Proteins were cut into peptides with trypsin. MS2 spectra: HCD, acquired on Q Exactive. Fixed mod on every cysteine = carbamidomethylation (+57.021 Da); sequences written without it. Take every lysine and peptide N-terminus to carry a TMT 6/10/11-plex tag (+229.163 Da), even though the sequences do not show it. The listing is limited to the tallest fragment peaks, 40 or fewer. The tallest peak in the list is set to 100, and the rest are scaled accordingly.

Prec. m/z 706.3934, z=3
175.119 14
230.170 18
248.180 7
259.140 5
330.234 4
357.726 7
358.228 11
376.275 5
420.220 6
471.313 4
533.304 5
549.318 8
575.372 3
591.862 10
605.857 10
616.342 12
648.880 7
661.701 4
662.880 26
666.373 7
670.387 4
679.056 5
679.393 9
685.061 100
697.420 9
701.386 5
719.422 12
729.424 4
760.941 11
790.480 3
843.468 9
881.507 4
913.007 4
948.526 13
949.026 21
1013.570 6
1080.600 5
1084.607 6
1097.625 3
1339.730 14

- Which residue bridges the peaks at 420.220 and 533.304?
  The two peaks differ by 113.084; this matches leucine or isoleucine (L/I), residue mass 113.084.

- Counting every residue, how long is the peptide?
  Number of residues: 18.

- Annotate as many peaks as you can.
  175.119: y1, 420.220: y4, 533.304: y5, 358.228: b1, 471.313: b2, 357.726: b4++, 1097.625: b9, 549.318: b9++, 605.857: b10++, 662.880: b11++, 719.422: b12++, 259.140: y2-NH3, 616.342: y6-CH4SO, 729.424: y7-CH4SO, 843.468: y8-CH4SO, 1013.570: y10-CH4SO, 1084.607: y11-CH4SO, 1339.730: y14-CH4SO, 697.420: b4-NH3, 881.507: b6-NH3, 1080.600: b9-NH3, 330.234: a1, 685.061: precursor-CH4SO+++, 230.170: tag ion

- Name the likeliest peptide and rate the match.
  1) QISRPSAAGINLM[+15.9949]IGSTR	0.99

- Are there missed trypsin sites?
  Count: 0.

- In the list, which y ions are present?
  y1, y4 and y5.

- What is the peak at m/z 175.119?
  At m/z 175.119: y1, corresponding to the last residue (R), charge 1+.

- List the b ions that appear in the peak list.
  b1, b2, b4, b9, b10, b11 and b12.